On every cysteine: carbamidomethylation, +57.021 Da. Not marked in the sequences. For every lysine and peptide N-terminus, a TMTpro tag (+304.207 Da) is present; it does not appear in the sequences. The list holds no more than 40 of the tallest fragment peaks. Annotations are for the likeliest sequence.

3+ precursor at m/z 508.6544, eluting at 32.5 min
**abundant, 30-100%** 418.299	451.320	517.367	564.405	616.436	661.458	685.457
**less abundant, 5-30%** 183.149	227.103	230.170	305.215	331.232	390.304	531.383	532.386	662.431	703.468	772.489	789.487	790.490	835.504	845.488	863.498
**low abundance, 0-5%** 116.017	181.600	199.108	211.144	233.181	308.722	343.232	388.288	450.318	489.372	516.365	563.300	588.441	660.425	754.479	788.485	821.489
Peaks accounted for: 451.320 (y1 +K), 564.405 (y2 +L), 661.458 (y3 +P), 331.232 (y3++), 821.489 (y4 +C), 418.299 (b1 +I), 517.367 (b2 +V), 616.436 (b3 +V), 703.468 (b4 +S), 863.498 (b5 +C), 685.457 (b4-H2O), 845.488 (b5-H2O), 390.304 (a1), 489.372 (a2), 588.441 (a3), 835.504 (a5), 183.149 (int(PL-CO)), 211.144 (int(PL)), 305.215 (cleaved tag)
Match: IVVSCPLK
Reliability: near certain, 99%
Mods: only the fixed ones | Molecular formula: C57[13C]14H124N12[15N]4O17S | Mass error: +0.8 ppm | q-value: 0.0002 | Observed mass: 1522.941 Da | Order not shown by the fragments: none

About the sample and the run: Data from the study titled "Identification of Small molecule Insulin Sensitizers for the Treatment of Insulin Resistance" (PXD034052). The analysed material came from Mus musculus. Sample conditions: multiplex: pooled TMTpro-16plex channels of mixed experimental conditions. Digested with trypsin. Setup: Orbitrap Eclipse, HCD.